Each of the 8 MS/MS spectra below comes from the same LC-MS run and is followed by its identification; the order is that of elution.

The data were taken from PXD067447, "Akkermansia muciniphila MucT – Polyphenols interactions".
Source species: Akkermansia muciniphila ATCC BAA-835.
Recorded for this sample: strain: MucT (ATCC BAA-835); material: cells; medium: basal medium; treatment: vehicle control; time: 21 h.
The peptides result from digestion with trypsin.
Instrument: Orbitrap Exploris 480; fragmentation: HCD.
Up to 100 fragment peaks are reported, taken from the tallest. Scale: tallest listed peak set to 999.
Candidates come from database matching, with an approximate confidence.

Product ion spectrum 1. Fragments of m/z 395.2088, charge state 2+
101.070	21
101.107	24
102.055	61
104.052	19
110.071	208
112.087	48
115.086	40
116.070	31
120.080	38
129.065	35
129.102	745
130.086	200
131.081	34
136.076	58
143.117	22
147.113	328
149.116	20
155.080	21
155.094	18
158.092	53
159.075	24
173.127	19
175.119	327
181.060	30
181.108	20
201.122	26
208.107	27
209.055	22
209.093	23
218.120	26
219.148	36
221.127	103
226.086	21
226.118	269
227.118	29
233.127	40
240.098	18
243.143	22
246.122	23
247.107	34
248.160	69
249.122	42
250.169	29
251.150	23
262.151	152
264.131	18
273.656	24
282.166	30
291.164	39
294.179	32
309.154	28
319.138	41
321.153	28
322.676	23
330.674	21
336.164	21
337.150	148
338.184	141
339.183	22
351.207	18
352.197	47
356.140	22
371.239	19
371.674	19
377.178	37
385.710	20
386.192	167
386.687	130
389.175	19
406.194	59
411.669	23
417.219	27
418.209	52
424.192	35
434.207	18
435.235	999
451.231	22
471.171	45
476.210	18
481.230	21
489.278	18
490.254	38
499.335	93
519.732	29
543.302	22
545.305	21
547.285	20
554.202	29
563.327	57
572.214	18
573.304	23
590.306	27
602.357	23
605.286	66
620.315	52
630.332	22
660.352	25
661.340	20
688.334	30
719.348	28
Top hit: QAAIDSGK, probability 90%
Calculated monoisotopic mass: 788.4028 Da; Bonds covered: 5 of 7; Protein: methylmalonyl-CoA mutase (Amuc_1983, B2UNS8); Location: 445-452; Organism: Akkermansia muciniphila
What each peak is: [(101.070, "a(1)"), (101.107, "imm(K)"), (129.102, "y(1)-H2O"), (130.086, "y(1)-NH3"), (147.113, "y(1)"), (243.143, "a(3)"), (291.164, "y(3)"), (386.192, "precursor-H2O²⁺"), (386.687, "precursor-NH3²⁺"), (406.194, "y(4)"), (481.230, "b(5)-H2O"), (590.306, "y(6)"), (661.340, "y(7)")]

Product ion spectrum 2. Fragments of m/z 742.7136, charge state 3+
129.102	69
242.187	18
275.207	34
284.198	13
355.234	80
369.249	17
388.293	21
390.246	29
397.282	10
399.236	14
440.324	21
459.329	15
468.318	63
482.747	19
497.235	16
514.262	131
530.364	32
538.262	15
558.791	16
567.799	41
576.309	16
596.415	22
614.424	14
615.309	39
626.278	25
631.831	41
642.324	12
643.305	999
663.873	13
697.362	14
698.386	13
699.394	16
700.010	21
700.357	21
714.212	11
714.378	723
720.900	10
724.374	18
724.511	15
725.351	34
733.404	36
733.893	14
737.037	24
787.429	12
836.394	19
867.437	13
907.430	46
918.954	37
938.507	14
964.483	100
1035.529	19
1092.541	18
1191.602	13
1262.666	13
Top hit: AYRESQTAKVQPYQADSRK, probability 90%
Calculated monoisotopic mass: 2225.1189 Da; Bonds covered: 8 of 18; Protein: Peptidase M16 domain protein (Amuc_0576, B2UPD6); Location: 456-474; Organism: Akkermansia muciniphila
What each peak is: [(129.102, "y(1)-H2O"), (390.246, "y(3)"), (482.747, "y(8)²⁺"), (538.262, "y(9)-NH3²⁺"), (558.791, "b(10)-H2O²⁺"), (567.799, "b(10)²⁺"), (576.309, "y(5)"), (631.831, "b(11)²⁺"), (737.037, "precursor-NH3³⁺"), (836.394, "b(7)"), (867.437, "y(7)"), (907.430, "b(8)"), (918.954, "b(16)²⁺"), (964.483, "y(8)"), (1035.529, "b(9)"), (1092.541, "y(9)"), (1191.602, "y(10)"), (1262.666, "b(11)")]

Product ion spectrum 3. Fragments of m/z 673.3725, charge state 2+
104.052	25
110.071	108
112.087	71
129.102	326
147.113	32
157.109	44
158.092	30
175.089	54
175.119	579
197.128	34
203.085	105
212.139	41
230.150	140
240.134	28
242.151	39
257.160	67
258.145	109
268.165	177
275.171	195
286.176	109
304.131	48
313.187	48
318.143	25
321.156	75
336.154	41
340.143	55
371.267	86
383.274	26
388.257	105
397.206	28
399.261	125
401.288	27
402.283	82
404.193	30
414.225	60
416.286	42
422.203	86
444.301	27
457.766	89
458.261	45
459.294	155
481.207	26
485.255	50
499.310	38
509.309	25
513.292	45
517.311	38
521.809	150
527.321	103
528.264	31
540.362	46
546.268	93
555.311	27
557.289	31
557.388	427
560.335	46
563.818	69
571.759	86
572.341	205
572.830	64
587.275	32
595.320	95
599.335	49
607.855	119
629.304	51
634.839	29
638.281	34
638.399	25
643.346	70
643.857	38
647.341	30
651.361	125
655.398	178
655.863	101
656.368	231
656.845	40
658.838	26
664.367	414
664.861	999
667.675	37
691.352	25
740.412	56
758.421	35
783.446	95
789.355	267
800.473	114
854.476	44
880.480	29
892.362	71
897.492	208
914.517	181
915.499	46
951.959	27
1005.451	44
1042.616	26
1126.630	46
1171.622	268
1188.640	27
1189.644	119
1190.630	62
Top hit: MATKNGADIIRR, probability 99%
Calculated monoisotopic mass: 1344.7296 Da; Bonds covered: 8 of 11; Protein: Large ribosomal subunit protein bL34 (rpmH, B2URJ7); Location: 23-34; Organism: Akkermansia muciniphila
What each peak is: [(104.052, "imm(M)"), (112.087, "imm(R-NH3)"), (157.109, "y(1)-H2O"), (158.092, "y(1)-NH3"), (175.089, "a(2)"), (175.119, "y(1)"), (203.085, "b(2)"), (212.139, "int TK-H2O"), (230.150, "int TK"), (304.131, "b(3)"), (383.274, "int IIR"), (444.301, "y(3)"), (457.766, "y(8)²⁺"), (513.292, "y(9)-NH3²⁺"), (521.809, "y(9)²⁺"), (528.264, "b(5)-H2O"), (540.362, "y(4)-NH3"), (546.268, "b(5)"), (557.388, "y(4)"), (563.818, "y(10)-NH3²⁺"), (572.341, "y(10)²⁺"), (599.335, "y(11)-NH3²⁺"), (607.855, "y(11)²⁺"), (655.398, "y(5)-NH3"), (664.367, "precursor-H2O²⁺"), (664.861, "precursor-NH3²⁺"), (783.446, "y(7)-NH3"), (789.355, "b(8)"), (800.473, "y(7)"), (897.492, "y(8)-NH3"), (914.517, "y(8)"), (1042.616, "y(9)"), (1126.630, "y(10)-NH3"), (1171.622, "b(11)")]

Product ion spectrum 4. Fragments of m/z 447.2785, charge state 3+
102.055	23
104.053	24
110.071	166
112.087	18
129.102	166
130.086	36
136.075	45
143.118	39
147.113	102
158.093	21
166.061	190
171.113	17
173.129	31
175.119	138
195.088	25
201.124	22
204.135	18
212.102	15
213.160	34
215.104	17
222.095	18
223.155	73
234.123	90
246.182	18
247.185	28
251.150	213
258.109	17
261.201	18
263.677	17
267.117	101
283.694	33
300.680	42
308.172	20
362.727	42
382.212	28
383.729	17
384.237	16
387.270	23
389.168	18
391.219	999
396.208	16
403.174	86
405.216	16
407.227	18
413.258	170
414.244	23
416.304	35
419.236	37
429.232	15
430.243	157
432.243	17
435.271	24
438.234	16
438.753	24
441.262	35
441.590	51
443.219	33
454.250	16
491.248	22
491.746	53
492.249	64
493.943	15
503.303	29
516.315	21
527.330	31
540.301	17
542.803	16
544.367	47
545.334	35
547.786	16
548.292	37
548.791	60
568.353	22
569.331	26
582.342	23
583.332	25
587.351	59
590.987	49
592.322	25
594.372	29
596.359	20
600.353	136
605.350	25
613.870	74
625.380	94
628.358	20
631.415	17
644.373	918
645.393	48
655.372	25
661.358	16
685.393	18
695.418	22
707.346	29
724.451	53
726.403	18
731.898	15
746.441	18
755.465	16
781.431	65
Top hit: LNRPITTQKLR, probability 90%
Calculated monoisotopic mass: 1338.8096 Da; Bonds covered: 7 of 10; Protein: alpha-L-fucosidase (Amuc_0392, B2UNB9); Location: 467-477; Organism: Akkermansia muciniphila
What each peak is: [(112.087, "imm(R-NH3)"), (158.093, "y(1)-NH3"), (175.119, "y(1)"), (384.237, "b(3)"), (416.304, "y(3)"), (454.250, "b(8)-NH3²⁺"), (527.330, "y(4)-NH3"), (544.367, "y(4)"), (594.372, "b(5)"), (605.350, "y(10)-NH3²⁺"), (613.870, "y(10)²⁺"), (645.393, "y(5)"), (695.418, "b(6)"), (746.441, "y(6)")]
Another precursor seems to contribute: IHGAEIVR, charge 2, m/z 447.76; its peaks: b(2) 251.150, b(3) 308.172, y(3) 387.270, y(4) 516.315, y(5) 587.351, y(6) 644.373, y(7) 781.431

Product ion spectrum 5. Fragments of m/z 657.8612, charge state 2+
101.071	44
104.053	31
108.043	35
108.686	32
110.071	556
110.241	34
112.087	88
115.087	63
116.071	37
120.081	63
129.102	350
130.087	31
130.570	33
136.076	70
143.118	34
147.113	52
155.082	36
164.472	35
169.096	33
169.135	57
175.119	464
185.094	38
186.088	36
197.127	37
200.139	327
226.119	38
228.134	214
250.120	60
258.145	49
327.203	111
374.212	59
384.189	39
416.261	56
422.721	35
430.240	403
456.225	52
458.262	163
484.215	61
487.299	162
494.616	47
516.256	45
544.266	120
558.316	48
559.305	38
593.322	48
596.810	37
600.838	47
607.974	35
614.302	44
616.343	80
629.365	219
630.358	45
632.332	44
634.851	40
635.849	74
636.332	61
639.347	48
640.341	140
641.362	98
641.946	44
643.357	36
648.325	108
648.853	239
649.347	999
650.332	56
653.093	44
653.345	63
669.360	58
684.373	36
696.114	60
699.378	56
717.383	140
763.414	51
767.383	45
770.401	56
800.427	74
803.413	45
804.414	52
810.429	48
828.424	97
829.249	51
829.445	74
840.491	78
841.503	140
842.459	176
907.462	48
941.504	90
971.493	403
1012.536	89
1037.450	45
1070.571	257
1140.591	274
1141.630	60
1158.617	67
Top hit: NLVESRELAQR, probability 99%
Calculated monoisotopic mass: 1313.7052 Da; Bonds covered: 9 of 10; Protein: Hemolysin A (Amuc_1825, B2UN32); Location: 14-24; Organism: Akkermansia muciniphila
What each peak is: [(101.071, "imm(Q)"), (112.087, "imm(R-NH3)"), (175.119, "y(1)"), (200.139, "a(2)"), (228.134, "b(2)"), (327.203, "b(3)"), (374.212, "y(3)"), (430.240, "y(7)²⁺"), (487.299, "y(4)"), (600.838, "y(10)²⁺"), (616.343, "y(5)"), (648.853, "precursor-H2O²⁺"), (649.347, "precursor-NH3²⁺"), (699.378, "b(6)"), (800.427, "a(7)"), (828.424, "b(7)"), (941.504, "b(8)"), (971.493, "y(8)-NH3"), (1012.536, "b(9)"), (1070.571, "y(9)-NH3"), (1140.591, "b(10)")]

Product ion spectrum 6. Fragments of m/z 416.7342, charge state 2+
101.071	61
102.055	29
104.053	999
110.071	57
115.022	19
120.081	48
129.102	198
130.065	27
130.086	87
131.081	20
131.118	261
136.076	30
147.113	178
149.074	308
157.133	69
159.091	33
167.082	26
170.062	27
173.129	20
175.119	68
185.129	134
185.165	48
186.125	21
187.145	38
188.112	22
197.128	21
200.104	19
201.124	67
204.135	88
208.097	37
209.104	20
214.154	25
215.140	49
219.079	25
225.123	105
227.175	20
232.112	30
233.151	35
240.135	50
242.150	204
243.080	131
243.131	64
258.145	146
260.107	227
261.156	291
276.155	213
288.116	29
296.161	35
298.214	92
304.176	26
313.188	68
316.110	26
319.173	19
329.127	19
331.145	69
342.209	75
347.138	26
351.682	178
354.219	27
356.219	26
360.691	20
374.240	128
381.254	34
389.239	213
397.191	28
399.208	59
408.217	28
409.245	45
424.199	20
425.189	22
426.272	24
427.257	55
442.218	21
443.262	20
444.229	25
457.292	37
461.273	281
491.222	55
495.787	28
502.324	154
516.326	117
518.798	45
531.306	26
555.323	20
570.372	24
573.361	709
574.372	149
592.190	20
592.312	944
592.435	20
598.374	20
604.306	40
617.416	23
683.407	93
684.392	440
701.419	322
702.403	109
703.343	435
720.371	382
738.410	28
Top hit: MQALLEK, probability 99%
Calculated monoisotopic mass: 831.4524 Da; Bonds covered: 6 of 6; Protein: Peptidase M60 domain-containing protein (Amuc_1514, B2ULE8); Location: 228-234; Organism: Akkermansia muciniphila
What each peak is: [(101.071, "imm(Q)"), (102.055, "imm(E)"), (104.053, "imm(M)"), (129.102, "y(1)-H2O"), (130.086, "y(1)-NH3"), (147.113, "y(1)"), (232.112, "a(2)"), (243.080, "b(2)-NH3"), (258.145, "y(2)-H2O"), (260.107, "b(2)"), (276.155, "y(2)"), (298.214, "int ALL"), (313.188, "int QAL"), (331.145, "b(3)"), (342.209, "y(6)-H2O²⁺"), (356.219, "int LLE"), (389.239, "y(3)"), (408.217, "precursor-NH3²⁺"), (426.272, "int QALL"), (427.257, "int ALLE"), (444.229, "b(4)"), (502.324, "y(4)"), (573.361, "y(5)"), (683.407, "y(6)-H2O"), (684.392, "y(6)-NH3"), (701.419, "y(6)")]

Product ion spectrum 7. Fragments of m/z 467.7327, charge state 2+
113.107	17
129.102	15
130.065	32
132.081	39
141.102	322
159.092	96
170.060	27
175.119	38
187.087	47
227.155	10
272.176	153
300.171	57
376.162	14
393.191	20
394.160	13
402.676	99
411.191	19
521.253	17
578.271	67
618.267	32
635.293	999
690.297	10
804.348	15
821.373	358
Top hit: IWGGQSMR, probability 99%
Calculated monoisotopic mass: 933.4491 Da; Bonds covered: 6 of 7; Protein: Mannose-6-phosphate isomerase (Amuc_1245, B2URI5); Location: 14-21; Organism: Akkermansia muciniphila
What each peak is: [(159.092, "imm(W)"), (175.119, "y(1)"), (272.176, "a(2)"), (300.171, "b(2)"), (376.162, "y(3)-NH3"), (393.191, "y(3)"), (402.676, "y(7)-NH3²⁺"), (411.191, "y(7)²⁺"), (521.253, "y(4)"), (578.271, "y(5)"), (618.267, "y(6)-NH3"), (635.293, "y(6)"), (804.348, "y(7)-NH3"), (821.373, "y(7)")]

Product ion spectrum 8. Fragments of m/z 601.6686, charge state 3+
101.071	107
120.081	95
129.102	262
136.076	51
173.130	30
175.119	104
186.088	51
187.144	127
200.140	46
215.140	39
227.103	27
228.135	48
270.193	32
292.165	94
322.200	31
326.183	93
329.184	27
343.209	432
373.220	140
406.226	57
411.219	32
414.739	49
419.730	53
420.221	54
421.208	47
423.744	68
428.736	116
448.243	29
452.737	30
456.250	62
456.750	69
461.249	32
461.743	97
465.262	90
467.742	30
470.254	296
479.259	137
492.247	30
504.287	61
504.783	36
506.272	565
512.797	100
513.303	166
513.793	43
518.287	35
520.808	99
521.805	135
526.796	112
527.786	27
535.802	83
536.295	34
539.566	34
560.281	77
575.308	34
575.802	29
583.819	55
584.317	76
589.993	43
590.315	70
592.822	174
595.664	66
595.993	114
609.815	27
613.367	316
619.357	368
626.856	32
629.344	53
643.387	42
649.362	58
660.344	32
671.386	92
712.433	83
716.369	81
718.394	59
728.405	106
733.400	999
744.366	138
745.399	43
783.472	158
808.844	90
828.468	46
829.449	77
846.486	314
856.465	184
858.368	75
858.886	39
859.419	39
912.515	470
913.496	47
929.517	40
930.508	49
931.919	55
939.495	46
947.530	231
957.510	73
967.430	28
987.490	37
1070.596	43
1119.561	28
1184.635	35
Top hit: RLKDSAGQTLNLYPAR, probability 99%
Calculated monoisotopic mass: 1801.9799 Da; Bonds covered: 10 of 15; Protein: Aminoglycoside phosphotransferase (Amuc_0729, B2UQ31); Location: 94-109; Organism: Akkermansia muciniphila
What each peak is: [(101.071, "imm(Q)"), (136.076, "imm(Y)"), (175.119, "y(1)"), (186.088, "int GQ"), (187.144, "int TL-CO"), (200.140, "int LN-CO"), (215.140, "int TL"), (228.135, "int LN"), (270.193, "b(2)"), (292.165, "b(5)-NH3²⁺"), (326.183, "y(3)-NH3"), (329.184, "int TLN"), (343.209, "y(3)"), (419.730, "b(8)-H2O²⁺"), (420.221, "b(8)-NH3²⁺"), (423.744, "y(7)²⁺"), (428.736, "b(8)²⁺"), (465.262, "y(8)-H2O²⁺"), (470.254, "b(9)-H2O²⁺"), (479.259, "b(9)²⁺"), (506.272, "y(4)"), (526.796, "b(10)-H2O²⁺"), (535.802, "b(10)²⁺"), (583.819, "b(11)-H2O²⁺"), (584.317, "b(11)-H2O²⁺ 13C"), (592.822, "b(11)²⁺"), (595.664, "precursor-H2O³⁺"), (595.993, "precursor-NH3³⁺"), (619.357, "y(5)"), (643.387, "a(6)"), (649.362, "b(12)²⁺"), (671.386, "b(6)"), (716.369, "y(6)-NH3"), (728.405, "b(7)"), (733.400, "y(6)"), (828.468, "a(8)"), (829.449, "y(7)-NH3"), (846.486, "y(7)"), (856.465, "b(8)"), (929.517, "y(8)-H2O"), (930.508, "y(8)-NH3"), (939.495, "b(9)-H2O"), (947.530, "y(8)"), (957.510, "b(9)"), (1070.596, "b(10)"), (1184.635, "b(11)")]
Another precursor seems to contribute: YKEAVPVLER, charge 2, m/z 602.34; its peaks: b(3) 421.208, b(4) 492.247, y(5) 613.367, y(6) 712.433, y(7) 783.472, y(8) 912.515